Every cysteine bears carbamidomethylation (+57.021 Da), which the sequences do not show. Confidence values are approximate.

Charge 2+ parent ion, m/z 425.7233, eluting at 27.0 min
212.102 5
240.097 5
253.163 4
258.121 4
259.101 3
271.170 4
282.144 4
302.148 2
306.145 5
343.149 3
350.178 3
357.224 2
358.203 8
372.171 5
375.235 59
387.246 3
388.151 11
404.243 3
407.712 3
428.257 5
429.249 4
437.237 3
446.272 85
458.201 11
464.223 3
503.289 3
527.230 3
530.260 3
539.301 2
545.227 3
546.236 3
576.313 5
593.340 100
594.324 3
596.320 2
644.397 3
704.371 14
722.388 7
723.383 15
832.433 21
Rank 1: QEFASLR
How sure: firm
Also possible: -
PTMs: none; Calculated monoisotopic mass: 849.4345 Da; Explained intensity: 75%; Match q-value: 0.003; Source protein: Ferritin (SAMN05444388_109126, A0A1M5S586); Protein positions: 87-93; Neutral mass: 849.432 Da; Residues the ladder does not order: S5-R7
Annotation:
212.102 5 none
240.097 5 b2-H2O
253.163 4 none
258.121 4 none
259.101 3 none
271.170 4 none
282.144 4 none
302.148 2 none
306.145 5 internal FAS
343.149 3 none
350.178 3 none
357.224 2 y3-H2O
358.203 8 y3-NH3
372.171 5 none
375.235 59 y3
387.246 3 none
388.151 11 b3-NH3
404.243 3 none
407.712 3 none
428.257 5 y4-H2O
429.249 4 y4-NH3
437.237 3 none
446.272 85 y4
458.201 11 b4-H2O
464.223 3 none
503.289 3 none
527.230 3 none
530.260 3 none
539.301 2 none
545.227 3 b5-H2O
546.236 3 none
576.313 5 y5-NH3
593.340 100 y5
594.324 3 none
596.320 2 none
644.397 3 none
704.371 14 y6-H2O
722.388 7 y6
723.383 15 none
832.433 21 none

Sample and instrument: The specimen is from Flavobacterium johnsoniae. The sample: medium: CYE medium. For digestion, trypsin was used. Data were collected on timsTOF Pro.